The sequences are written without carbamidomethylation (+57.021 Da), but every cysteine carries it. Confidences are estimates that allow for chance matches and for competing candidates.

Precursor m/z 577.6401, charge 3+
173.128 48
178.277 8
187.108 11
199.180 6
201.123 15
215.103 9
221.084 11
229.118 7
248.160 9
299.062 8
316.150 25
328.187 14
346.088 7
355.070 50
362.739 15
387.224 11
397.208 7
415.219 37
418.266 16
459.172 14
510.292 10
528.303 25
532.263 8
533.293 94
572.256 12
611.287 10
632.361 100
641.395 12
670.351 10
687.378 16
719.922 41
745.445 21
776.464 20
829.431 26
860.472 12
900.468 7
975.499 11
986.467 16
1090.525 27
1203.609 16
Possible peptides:
1. SIDVILDDDLVDK(+42.01)TK (prob. 0.99)
Modifications: acetylation on K13
Molecular formula: C75H127N17O29
Precursor error: -0.1 ppm
Backbone bonds with an ion: 12 of 14
From protein: DNA replication licensing factor MCM3 (MCM3, P24279)
Residues: 273-287
Organism: Saccharomyces cerevisiae
Order not shown by the fragments: S1-I2, T14-K15
What each peak is:
173.128 48 a2
178.277 8 n/a
187.108 11 int DV-CO
199.180 6 n/a
201.123 15 b2
215.103 9 int DV
221.084 11 n/a
229.118 7 int ID
248.160 9 y2
299.062 8 n/a
316.150 25 b3
328.187 14 int IDV
346.088 7 int DDD
355.070 50 n/a
362.739 15 n/a
387.224 11 a4
397.208 7 b4-H2O
415.219 37 b4
418.266 16 y3
459.172 14 int LDDD
510.292 10 b5-H2O
528.303 25 b5
532.263 8 n/a
533.293 94 y4
572.256 12 n/a
611.287 10 n/a
632.361 100 y5
641.395 12 n/a
670.351 10 n/a
687.378 16 n/a
719.922 41 n/a
745.445 21 y6
776.464 20 n/a
829.431 26 n/a
860.472 12 y7
900.468 7 n/a
975.499 11 y8
986.467 16 b9
1090.525 27 y9
1203.609 16 y10

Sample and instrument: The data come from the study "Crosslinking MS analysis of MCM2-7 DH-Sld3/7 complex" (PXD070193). Species sampled: Saccharomyces cerevisiae. Sample details: run type: fraction series; material: purified MCM2-7 double hexamer-Sld3/Sld7 protein complex; treatment: BS3 crosslinking; dose: 5 mM BS3; extract: tryptic peptides, size exclusion enriched crosslinked peptides; fraction: SEC fraction 8. The proteins were cleaved with trypsin. Recorded on Orbitrap Fusion Lumos.